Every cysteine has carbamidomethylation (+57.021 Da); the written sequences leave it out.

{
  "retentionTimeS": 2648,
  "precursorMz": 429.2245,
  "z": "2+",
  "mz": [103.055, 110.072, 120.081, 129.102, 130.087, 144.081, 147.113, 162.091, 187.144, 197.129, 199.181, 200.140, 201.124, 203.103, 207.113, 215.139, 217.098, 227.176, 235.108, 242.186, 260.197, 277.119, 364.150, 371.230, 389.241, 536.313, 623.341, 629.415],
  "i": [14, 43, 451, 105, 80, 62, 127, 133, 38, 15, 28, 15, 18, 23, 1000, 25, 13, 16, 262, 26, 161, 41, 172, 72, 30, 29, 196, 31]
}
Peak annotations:
120.081  imm F
129.102  y1-H2O
130.087  y1-NH3
147.113  y1
207.113  a2
217.098  b2-H2O
235.108  b2
242.186  y2-H2O
260.197  y2
277.119  internal FE
364.150  internal SFE
371.230  y3-H2O
389.241  y3
536.313  y4
623.341  y5
First choice: SFSFELK (prob. 99%)
Formula: C41H60N8O12 | Intensity explained: 86% | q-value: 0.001 | Protein match: Large ribosomal subunit protein uL11 (rplK, S5ZS92) | Neutral mass: 856.434 Da

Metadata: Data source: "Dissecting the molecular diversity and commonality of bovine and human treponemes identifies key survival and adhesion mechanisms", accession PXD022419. Experimental condition: organism: Treponema pedis; material: cell pellet. Proteins were digested with trypsin. These spectra were measured on Q Exactive.